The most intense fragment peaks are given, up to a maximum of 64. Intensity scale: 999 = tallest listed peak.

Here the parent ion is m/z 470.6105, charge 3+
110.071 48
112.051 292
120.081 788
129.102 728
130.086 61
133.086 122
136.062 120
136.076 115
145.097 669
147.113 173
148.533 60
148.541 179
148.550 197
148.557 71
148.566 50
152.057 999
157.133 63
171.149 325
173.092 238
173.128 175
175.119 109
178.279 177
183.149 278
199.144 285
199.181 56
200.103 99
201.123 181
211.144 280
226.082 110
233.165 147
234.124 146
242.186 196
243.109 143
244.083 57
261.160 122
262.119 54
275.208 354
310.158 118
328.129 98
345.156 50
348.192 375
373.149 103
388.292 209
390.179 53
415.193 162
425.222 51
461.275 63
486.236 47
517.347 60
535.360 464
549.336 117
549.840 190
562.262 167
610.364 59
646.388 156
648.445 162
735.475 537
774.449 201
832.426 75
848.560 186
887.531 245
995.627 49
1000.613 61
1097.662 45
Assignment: TAQNFLSIFLKK - 99%
Mods: none; Chemical formula: C67H108N16O17; Calculated mass: 1408.8078 Da; Mass error: +1.3 ppm; Matched intensity: 45%; From protein: Nipped-B-like protein (Nipbl, Q6KCD5); Observed mass: 1408.810 Da
Fragment ions: 147.113 [y1+]; 275.208 [y2+]; 388.292 [y3+]; 535.360 [y4+]; 648.445 [y5+]; 735.475 [y6+]; 848.560 [y7+]; 995.627 [y8+]; 173.092 [b2+]; 415.193 [b4+]; 562.262 [b5+]; 129.102 [y1-H2O+]; 130.086 [y1-NH3+]; 517.347 [y4-H2O+]; 610.364 [y10-H2O++]; 145.097 [a2+]; 348.192 [int FLS]; 390.179 [int QNF]; 461.275 [int FLSI]; 120.081 [imm F]

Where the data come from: Taxonomy: Mus musculus. Proximity labelling (BioID with BioSITe peptide enrichment) in mouse fibroblasts maps proteins at the nuclear lamina and lamin-associated domains (LADs). Cells expressing BirA-m6A-tracer with DD-Dam-LMNB1 were grown with or without shield-1 ligand, and compared with LAP2β-BioID and BirA-m6A-tracer-only controls. Cleavage enzyme: trypsin. Instrument: LTQ Orbitrap, HCD.